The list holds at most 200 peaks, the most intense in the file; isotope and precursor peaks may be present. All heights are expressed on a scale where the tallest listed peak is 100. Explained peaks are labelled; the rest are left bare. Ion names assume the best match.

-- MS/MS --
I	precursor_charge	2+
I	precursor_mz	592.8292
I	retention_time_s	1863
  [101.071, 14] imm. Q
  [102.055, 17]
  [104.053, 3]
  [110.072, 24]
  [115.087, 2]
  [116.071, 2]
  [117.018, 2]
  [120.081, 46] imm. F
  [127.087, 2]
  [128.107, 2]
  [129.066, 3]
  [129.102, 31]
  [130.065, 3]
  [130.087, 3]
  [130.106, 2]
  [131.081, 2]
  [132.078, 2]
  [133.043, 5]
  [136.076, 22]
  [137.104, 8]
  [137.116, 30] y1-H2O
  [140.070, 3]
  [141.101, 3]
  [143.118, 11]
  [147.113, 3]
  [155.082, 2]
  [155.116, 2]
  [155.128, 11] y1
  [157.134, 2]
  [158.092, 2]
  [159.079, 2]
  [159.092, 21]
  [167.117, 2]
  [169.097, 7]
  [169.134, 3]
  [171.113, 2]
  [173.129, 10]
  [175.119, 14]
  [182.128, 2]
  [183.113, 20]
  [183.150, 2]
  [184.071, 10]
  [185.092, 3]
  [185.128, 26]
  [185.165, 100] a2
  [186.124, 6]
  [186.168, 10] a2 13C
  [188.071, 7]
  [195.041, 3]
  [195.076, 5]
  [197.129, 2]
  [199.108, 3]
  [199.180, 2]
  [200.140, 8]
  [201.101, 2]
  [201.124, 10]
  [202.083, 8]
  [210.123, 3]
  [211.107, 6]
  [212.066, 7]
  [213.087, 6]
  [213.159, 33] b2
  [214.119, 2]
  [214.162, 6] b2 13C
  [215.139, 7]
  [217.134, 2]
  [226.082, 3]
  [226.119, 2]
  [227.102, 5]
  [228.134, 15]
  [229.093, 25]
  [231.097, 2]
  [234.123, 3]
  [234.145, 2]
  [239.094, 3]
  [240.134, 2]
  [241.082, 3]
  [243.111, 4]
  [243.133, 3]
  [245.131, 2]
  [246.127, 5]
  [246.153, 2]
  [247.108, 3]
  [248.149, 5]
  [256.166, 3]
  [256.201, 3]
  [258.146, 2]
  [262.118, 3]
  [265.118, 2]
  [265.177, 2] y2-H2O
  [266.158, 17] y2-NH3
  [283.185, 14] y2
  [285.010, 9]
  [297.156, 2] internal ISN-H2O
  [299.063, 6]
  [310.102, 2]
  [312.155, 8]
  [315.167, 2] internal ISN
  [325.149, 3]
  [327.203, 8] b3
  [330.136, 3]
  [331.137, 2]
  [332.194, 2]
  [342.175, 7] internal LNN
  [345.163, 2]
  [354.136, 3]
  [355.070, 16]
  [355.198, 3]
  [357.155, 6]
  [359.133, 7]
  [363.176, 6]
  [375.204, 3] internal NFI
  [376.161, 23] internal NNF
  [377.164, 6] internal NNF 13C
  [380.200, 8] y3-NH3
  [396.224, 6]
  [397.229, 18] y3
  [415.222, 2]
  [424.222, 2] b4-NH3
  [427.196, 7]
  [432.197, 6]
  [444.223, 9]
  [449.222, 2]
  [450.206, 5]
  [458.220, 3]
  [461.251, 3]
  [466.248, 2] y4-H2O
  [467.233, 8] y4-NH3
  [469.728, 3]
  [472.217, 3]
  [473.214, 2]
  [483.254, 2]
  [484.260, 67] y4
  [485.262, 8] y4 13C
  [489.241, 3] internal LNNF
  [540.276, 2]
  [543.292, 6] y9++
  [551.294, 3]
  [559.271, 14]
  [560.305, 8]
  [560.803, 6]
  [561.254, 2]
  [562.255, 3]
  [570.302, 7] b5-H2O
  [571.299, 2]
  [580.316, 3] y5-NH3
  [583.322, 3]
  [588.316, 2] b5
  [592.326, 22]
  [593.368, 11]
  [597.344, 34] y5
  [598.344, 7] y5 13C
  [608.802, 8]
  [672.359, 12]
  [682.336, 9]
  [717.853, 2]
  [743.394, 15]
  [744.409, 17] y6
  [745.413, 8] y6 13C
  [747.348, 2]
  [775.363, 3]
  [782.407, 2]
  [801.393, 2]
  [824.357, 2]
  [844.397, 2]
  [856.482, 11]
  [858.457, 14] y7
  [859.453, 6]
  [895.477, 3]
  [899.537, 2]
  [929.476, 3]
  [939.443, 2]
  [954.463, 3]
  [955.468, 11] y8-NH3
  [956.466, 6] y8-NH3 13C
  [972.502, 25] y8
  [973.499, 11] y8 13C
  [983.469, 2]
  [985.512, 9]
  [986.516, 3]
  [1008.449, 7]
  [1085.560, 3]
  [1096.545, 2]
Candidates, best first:
  VLNNFISNQK(+8.01), probability 99%
Modified residues: a heavy SILAC label on K10
Chemical formula: C46[13C]6H85N13[15N]2O16
Calculated monoisotopic mass: 1183.6441 Da
Share of listed intensity explained: 43%
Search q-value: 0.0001
Source protein: Proliferation marker protein Ki-67 (MKI67, P46013)
Location: 736-745
Organism: Homo sapiens
Measured neutral mass: 1183.644 Da
Stretches of unproven order: none

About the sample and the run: The sample was obtained from Homo sapiens. Conditions of this sample: strain: HEK293T; material: nuclear extract pull-down; extract: mononucleosome pull-down, in-gel digest; bait: H2AK119ub1 mononucleosome and unmodified H2A mononucleosome mixed. The digesting enzyme was trypsin. Fragmentation: HCD; instrument: Q Exactive.